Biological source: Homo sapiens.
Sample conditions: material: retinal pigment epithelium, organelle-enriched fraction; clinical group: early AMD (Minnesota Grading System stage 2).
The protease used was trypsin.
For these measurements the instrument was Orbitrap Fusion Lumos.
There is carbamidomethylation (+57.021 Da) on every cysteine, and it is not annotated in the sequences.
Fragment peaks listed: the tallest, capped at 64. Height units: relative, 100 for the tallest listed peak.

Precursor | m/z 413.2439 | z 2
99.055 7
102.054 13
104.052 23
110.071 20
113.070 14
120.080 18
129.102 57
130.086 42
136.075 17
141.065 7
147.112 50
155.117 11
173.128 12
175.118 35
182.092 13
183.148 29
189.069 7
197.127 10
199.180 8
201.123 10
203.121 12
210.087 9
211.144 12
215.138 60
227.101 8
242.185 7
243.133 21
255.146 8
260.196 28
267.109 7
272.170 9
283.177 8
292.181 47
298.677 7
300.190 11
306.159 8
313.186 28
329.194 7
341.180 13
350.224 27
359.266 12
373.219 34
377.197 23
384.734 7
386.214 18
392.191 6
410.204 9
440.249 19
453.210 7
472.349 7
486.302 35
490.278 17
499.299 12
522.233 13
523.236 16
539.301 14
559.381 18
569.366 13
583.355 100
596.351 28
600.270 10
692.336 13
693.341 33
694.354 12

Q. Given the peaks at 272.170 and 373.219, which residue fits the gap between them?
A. Taking the difference yields 101.049, in agreement with threonine (T), residue mass 101.048.

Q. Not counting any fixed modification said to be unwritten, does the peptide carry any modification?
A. No, none to report.

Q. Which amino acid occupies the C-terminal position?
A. R, that is, arginine.

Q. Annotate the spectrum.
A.
- y1, 175.118
- y2, 272.170
- y3, 373.219
- y4, 486.302
- y5, 583.355
- y5^2, 292.181
- b2, 243.133
- y2-17, 255.146
- y5-18^2, 283.177
- a2, 215.138
- immonium E, 102.054

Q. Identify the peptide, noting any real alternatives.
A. LEPLTPR (0.98)

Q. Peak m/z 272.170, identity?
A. The ion y2 accounts for m/z 272.170: the last 2 residues (PR), charge 1+.